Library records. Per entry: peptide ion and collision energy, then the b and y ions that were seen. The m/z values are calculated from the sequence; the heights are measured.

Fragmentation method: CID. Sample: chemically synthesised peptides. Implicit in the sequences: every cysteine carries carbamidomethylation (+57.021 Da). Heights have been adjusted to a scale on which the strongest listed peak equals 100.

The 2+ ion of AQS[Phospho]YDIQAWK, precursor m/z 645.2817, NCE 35
> mz:200.103 int:24 b2
> mz:323.190 int:1 y5++
> mz:333.192 int:39 y2
> mz:367.101 int:29 b3
> mz:380.703 int:2 y6++
> mz:404.229 int:79 y3
> mz:462.235 int:5 y7++
> mz:530.165 int:37 b4
> mz:532.288 int:95 y4
> mz:545.734 int:3 y8++
> mz:609.763 int:28 y9++
> mz:758.276 int:17 b6
> mz:760.399 int:85 y6
> mz:886.334 int:15 b7
> mz:923.462 int:77 y7
> mz:957.371 int:10 b8
> mz:1090.460 int:100 y8
> mz:1143.451 int:18 b9

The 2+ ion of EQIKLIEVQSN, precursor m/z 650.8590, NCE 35
> mz:220.093 int:15 y2
> mz:258.108 int:4 b2
> mz:348.151 int:44 y3
> mz:371.193 int:7 b3
> mz:427.753 int:6 b7++
> mz:447.220 int:30 y4
> mz:465.766 int:1 y8++
> mz:499.287 int:5 b4
> mz:522.308 int:4 y9++
> mz:541.316 int:13 b9++
> mz:576.262 int:100 y5
> mz:584.832 int:33 b10++
> mz:586.338 int:4 y10++
> mz:612.372 int:19 b5
> mz:689.346 int:13 y6
> mz:725.456 int:57 b6
> mz:802.430 int:13 y7
> mz:854.498 int:33 b7
> mz:930.525 int:17 y8
> mz:953.567 int:62 b8
> mz:1043.609 int:9 y9
> mz:1081.625 int:41 b9
> mz:1168.657 int:4 b10

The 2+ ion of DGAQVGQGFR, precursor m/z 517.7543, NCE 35
> mz:173.056 int:5 b2
> mz:175.119 int:4 y1
> mz:244.093 int:14 b3
> mz:322.187 int:5 y2
> mz:372.151 int:18 b4
> mz:379.209 int:20 y3
> mz:396.212 int:17 y7++
> mz:431.730 int:8 y8++
> mz:460.241 int:5 y9++
> mz:471.220 int:42 b5
> mz:507.267 int:11 y4
> mz:528.241 int:3 b6
> mz:564.289 int:100 y5
> mz:656.300 int:10 b7
> mz:663.357 int:53 y6
> mz:713.321 int:3 b8
> mz:791.416 int:13 y7
> mz:860.390 int:6 b9